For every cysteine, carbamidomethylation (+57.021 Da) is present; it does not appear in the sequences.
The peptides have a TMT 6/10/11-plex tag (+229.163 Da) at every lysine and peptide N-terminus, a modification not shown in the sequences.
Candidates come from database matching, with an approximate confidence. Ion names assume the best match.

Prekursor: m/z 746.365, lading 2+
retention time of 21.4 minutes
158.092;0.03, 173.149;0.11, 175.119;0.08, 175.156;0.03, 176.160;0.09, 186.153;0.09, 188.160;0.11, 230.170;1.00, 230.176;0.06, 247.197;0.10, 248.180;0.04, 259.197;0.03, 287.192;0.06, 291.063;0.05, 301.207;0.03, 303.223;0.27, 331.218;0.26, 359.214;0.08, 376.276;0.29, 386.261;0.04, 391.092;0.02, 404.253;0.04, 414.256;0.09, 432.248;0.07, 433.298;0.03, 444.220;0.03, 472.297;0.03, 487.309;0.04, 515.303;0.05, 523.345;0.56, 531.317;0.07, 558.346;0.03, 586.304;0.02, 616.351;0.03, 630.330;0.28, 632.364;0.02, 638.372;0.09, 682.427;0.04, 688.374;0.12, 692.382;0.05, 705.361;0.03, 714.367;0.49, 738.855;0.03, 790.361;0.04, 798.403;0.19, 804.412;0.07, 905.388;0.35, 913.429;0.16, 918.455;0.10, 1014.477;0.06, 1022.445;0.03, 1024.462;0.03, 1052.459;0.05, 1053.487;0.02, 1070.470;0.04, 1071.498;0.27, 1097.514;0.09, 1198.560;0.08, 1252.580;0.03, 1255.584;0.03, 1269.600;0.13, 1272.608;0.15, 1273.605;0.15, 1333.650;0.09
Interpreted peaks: 376.276 = y1, 523.345 = y2, 638.372 = y3, 798.403 = y4, 913.429 = y5, 1014.477 = y6, 331.218 = b1, 1097.514 = y7-CH4SO, 414.256 = b2-CH4SO, 515.303 = b3-CH4SO, 630.330 = b4-CH4SO, 790.361 = b5-CH4SO, 905.388 = b6-CH4SO, 1052.459 = b7-CH4SO, 303.223 = a1, 714.367 = parent-CH4SO(2+), 391.092 = internal DCD, 230.170 = intact tag
Best candidate: TM(ox)TDCDFK (confidence 99%)
Calculated monoisotopic mass: 1490.7151 Da | Bond coverage: 7 of 7 | Protein's organism: Rattus norvegicus | Precursor neutral mass: 1490.715 Da | Residues whose order the peaks leave open: none

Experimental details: The sample derives from Rattus norvegicus. Experimental condition: material: whole brain. The digesting enzyme was trypsin. The measurements used Orbitrap Fusion as the mass spectrometer and HCD for fragmentation.